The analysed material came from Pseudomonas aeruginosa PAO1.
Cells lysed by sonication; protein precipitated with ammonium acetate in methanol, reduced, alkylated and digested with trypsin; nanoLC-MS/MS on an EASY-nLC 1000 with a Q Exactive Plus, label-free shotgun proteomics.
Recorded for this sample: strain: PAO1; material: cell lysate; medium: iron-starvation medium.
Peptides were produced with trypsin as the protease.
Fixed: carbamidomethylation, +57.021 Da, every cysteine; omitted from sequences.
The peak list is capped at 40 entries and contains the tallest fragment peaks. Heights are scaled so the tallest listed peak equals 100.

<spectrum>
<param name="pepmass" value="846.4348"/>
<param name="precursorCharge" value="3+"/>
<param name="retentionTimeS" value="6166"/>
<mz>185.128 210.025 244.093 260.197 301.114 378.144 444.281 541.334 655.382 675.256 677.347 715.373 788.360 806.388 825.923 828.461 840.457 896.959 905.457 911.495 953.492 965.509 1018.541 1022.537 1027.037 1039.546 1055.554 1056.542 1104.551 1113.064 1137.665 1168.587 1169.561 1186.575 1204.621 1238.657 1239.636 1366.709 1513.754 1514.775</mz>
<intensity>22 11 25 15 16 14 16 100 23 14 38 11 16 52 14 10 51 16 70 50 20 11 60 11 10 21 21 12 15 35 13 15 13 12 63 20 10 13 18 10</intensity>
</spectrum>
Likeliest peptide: ALQDGFLAAHFQAQQAGQNPPSIK
Assignment confidence: very high, 99%
Competing matches: none
Modifications: none | Error: +0.1 ppm | Share of listed intensity explained: 54% | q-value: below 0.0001 | Stretches of unproven order: A1-L2, H10-F11, A13-Q14, G17-Q18, P21-S22, I23-K24
Fragment assignments:
  260.197 y2
  444.281 y4
  541.334 y5
  655.382 y6
  840.457 y8
  911.495 y9
  1039.546 y10
  1238.657 y12
  1366.709 y13
  825.923 y15++
  896.959 y17++
  953.492 y18++
  1027.037 y19++
  1055.554 y20++
  1113.064 y21++
  185.128 b2
  1022.537 y10-NH3
  1104.551 y21-NH3++
  1168.587 y22-NH3++
  244.093 internal QD
  301.114 internal QDG